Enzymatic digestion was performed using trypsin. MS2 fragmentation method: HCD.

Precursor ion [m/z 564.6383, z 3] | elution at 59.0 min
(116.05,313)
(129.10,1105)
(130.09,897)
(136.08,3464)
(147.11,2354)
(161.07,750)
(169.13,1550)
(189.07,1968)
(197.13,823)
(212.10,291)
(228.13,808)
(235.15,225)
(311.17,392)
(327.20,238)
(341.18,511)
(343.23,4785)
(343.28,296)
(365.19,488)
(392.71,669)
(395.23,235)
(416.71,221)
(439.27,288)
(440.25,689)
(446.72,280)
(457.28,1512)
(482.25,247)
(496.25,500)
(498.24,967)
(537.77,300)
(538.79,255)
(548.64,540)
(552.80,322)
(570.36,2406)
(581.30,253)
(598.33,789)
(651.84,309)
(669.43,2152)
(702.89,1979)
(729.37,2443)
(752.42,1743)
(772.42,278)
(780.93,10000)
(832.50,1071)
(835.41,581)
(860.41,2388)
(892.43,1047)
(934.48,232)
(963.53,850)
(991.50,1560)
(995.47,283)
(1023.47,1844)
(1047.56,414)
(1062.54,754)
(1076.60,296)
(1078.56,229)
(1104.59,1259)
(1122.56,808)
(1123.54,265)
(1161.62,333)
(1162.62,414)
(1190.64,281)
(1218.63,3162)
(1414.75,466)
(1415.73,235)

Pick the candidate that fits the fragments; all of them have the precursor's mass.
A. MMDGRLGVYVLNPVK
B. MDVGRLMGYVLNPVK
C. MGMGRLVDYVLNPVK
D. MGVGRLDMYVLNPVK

It's D: MGVGRLDMYVLNPVK. The b and y ion matches total 10 for A, 10 for B, 12 for C and 17 for D.

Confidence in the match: very strong
Ion assignments:
y1-H2O	129.10
y1-NH3	130.09
Y immonium	136.08
y1	147.11
a2	161.07
PV-CO internal	169.13
b2	189.07
PV internal	197.13
NP internal	212.10
LN internal	228.13
NPV internal	311.17
VLN internal	327.20
y3	343.23
b7++	365.19
y4-NH3	440.25
y4	457.28
y5	570.36
y6	669.43
y12++	702.89
b7	729.37
y13++	752.42
y14-NH3++	772.42
y14++	780.93
y7	832.50
b8	860.41
y8	963.53
b9	1023.47
y9	1078.56
b10	1122.56